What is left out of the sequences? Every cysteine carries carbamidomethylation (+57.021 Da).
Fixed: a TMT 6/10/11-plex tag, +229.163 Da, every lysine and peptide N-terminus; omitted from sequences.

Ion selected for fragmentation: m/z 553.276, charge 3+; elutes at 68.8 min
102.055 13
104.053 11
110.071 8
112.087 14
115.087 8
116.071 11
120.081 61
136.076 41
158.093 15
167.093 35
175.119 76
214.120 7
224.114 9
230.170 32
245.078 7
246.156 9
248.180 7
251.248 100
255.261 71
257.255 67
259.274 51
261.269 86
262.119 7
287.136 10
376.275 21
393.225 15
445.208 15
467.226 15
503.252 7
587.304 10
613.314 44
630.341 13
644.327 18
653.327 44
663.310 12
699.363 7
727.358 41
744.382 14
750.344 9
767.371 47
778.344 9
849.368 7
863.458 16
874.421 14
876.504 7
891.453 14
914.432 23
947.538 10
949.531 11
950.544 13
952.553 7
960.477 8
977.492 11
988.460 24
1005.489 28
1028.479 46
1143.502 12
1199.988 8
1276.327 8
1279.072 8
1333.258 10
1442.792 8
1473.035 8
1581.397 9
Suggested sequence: REDNFNVSYER (high, 99%)
Mods: only the fixed ones | Monoisotopic mass: 1656.8059 Da | Bonds covered: 7 of 10 | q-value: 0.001 | Species: Mytilus galloprovincialis | Observed mass: 1656.806 Da
Annotation: y1 = 175.119 | y3 = 467.226 | y5 = 653.327 | y6 = 767.371 | y7 = 914.432 | y8 = 1028.479 | y9 = 1143.502 | b3 = 630.341 | b4 = 744.382 | b5 = 891.453 | b6 = 1005.489 | b6^2+ = 503.252 | y1-NH3 = 158.093 | y2-NH3 = 287.136 | y6-NH3 = 750.344 | b3-NH3 = 613.314 | b4-NH3 = 727.358 | b5-NH3 = 874.421 | b6-NH3 = 988.460 | b8-H2O^2+ = 587.304 | a5 = 863.458 | int NV = 214.120 | int ED = 245.078 | int NF = 262.119 | imm. E = 102.055 | imm. R-NH3 = 112.087 | imm. F = 120.081 | imm. Y = 136.076 | cleaved tag = 230.170

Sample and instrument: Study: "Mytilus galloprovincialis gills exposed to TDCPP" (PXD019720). The sample was taken from Mytilus galloprovincialis. Sample conditions: run type: fraction series; material: gills; mixed conditions: control, solvent control (acetone) and TDCPP 10 µg/L at 7 and 28 days; extract: high pH reversed-phase peptide fraction; fraction: fraction 2. Protease for the digest: trypsin. The instrument in this experiment was LTQ Orbitrap Elite.